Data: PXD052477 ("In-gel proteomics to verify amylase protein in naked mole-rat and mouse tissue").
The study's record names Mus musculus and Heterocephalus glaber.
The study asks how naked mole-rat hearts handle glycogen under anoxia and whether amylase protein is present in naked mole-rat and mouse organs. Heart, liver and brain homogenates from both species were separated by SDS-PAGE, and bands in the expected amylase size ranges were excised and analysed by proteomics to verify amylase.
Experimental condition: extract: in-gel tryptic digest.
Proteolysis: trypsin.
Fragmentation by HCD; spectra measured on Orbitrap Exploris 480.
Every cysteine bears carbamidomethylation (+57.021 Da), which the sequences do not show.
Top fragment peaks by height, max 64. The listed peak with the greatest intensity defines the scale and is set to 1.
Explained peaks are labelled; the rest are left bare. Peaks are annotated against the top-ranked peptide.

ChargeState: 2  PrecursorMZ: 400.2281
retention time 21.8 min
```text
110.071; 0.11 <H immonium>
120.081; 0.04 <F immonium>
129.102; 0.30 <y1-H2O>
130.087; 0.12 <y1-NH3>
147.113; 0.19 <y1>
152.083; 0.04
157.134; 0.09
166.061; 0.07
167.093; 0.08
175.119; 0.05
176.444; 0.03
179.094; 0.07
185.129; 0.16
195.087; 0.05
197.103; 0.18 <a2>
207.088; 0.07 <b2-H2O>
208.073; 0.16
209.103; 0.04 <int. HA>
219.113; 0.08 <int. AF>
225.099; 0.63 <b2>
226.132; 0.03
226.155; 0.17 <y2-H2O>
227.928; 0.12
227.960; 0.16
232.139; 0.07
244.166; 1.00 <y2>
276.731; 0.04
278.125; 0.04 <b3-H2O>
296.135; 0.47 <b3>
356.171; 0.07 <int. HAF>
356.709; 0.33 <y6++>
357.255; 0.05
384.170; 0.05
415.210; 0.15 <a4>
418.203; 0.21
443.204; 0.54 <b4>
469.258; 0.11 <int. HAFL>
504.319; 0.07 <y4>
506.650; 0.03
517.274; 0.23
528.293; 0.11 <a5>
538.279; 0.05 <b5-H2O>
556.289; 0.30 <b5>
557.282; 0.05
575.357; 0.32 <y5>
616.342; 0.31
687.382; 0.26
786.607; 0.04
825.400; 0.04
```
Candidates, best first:
1. SHAFLPK, 99%
PTMs: none
Error: +3.5 ppm
Bonds covered: 6 of 6